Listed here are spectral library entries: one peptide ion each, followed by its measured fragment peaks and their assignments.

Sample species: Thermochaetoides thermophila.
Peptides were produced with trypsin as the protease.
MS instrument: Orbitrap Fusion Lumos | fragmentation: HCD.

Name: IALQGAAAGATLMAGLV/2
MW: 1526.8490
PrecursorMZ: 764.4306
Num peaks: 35
185.1280 36 b2
203.0841 17 internal MA
205.5542 14
231.1702 37 y2
237.5234 17
242.1491 59 internal LQ
260.1056 33 internal MAG
300.9890 14
313.1877 18 internal ALQ
324.1334 16
345.1944 22
359.2278 14 y4
384.2242 18
426.2720 33 b4
441.2450 17
454.2528 46
463.2580 24
490.2647 16 y5
497.3056 14
510.7948 100
512.2816 27
519.8008 47
583.3206 24
585.3193 23
625.3696 20 b7
696.4040 29 b8
759.1905 16
824.4616 41 b10
907.4977 97 b11-18
925.5090 52 b11
1020.5810 62 b12-18
1038.5922 34 b12
1192.3436 16
1226.2981 16
1382.6978 17
Confidence: secure, 99%

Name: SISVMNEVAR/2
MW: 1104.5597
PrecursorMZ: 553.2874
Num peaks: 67
185.1279 4
185.1643 4
187.1073 5 internal SV
193.0813 3
197.1281 3
199.1801 3
201.1228 21 b2
202.2207 1
213.1592 2
214.0823 2
219.1486 21
226.6241 1
227.0496 1
227.1753 2
244.1651 7
246.1557 2 y2
247.1302 2
247.1436 26
259.1024 1
260.1362 1
270.1443 13 b3-18
288.1548 6 b3
289.1618 2
310.2113 3
340.1600 2
341.2174 3
342.2005 4
344.4086 1
345.2237 4 y3
346.1353 2
346.2122 6
356.1923 2
358.1712 2
360.1788 2 y6^2+
364.1185 1
364.1451 1
369.2125 6 b4-18
375.1335 2 internal MNE
414.2453 7
417.2203 4
474.2680 3 y4
484.9814 1
491.7036 1
496.2896 2
518.2672 7 b5
540.8265 2
551.3050 6
588.3098 14 y5
647.3099 20
650.3719 3
719.3499 47 y6
752.3734 2
760.3939 30
776.3998 2
818.4169 16 y7
859.4624 31
876.4949 2
878.4844 5
887.4337 2 y8-18
888.4267 2 y8-17
903.4232 2
905.4496 100 y8
939.4408 2
1006.5301 4
1011.7104 2
1011.8812 2
1087.6355 2
Confidence: secure, 99%